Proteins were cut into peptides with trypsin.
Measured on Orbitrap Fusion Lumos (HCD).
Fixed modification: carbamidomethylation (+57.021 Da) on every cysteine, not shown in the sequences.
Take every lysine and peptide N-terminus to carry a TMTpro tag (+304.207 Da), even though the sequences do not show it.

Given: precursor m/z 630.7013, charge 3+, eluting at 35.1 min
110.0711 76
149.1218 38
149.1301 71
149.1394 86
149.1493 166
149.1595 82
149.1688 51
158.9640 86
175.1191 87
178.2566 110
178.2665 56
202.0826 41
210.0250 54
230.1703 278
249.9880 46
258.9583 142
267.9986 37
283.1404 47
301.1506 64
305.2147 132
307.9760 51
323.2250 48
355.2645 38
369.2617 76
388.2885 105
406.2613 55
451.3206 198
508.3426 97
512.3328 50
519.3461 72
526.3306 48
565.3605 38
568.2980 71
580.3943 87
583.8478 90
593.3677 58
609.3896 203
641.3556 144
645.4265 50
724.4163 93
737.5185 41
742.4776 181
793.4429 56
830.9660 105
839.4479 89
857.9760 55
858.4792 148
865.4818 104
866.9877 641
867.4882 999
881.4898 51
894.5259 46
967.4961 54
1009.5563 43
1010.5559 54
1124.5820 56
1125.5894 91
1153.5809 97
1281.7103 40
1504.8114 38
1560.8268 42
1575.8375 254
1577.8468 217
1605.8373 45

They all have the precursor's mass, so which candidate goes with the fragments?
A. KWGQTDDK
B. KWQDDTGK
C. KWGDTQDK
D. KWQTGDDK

Choice B, KWQDDTGK. b and y ions matched in the spectrum: 5 for A, 13 for B, 5 for C and 7 for D.

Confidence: 99%
Labelled peaks: cleaved tag (305.2147), b1^2+ (369.2617), y1 (451.3206), y2 (508.3426), b3^2+ (526.3306), b4^2+ (583.8478), y3 (609.3896), b5^2+ (641.3556), y4 (724.4163), b1 (737.5185), y5 (839.4479), y6 (967.4961), y7 (1153.5809), b5 (1281.7103)